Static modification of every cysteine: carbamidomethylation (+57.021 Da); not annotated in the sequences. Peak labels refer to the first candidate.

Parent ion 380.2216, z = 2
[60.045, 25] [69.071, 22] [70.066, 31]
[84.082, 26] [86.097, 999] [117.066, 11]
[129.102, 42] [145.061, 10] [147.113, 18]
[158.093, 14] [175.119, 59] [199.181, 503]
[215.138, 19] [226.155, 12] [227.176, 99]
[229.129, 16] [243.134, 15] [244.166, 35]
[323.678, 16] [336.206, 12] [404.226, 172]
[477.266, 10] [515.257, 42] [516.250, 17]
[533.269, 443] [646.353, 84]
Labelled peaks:
| m/z | ion |
|---|---|
| 86.10 | immonium L/I |
| 158.09 | y1-NH3 |
| 175.12 | y1 |
| 199.18 | a2 |
| 215.14 | int(IE-CO) |
| 227.18 | b2 |
| 229.13 | y2-NH3 |
| 243.13 | int(IE) |
| 323.68 | y6²⁺ |
| 404.23 | y4 |
| 515.26 | y5-H2O |
| 533.27 | y5 |
| 646.35 | y6 |
Putative peptide: IIEGTAR
Estimated confidence: very strong, 99%
PTMs: none; Molecular formula: C32H58N10O11; Precursor error: -0.0 ppm; Cleavages seen: 4 of 6; Protein: Large ribosomal subunit protein uL11 (rplK, P0A0F1); Location: 127-133; Neutral mass: 758.429 Da; Residues whose order the peaks leave open: G4-A6

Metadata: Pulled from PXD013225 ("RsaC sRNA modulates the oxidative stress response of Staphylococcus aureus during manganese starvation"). The sample material stems from Staphylococcus aureus. Sample details: material: cytoplasmic proteins; method: label-free nanoLC-MS/MS. The protein sample was treated with trypsin for digestion.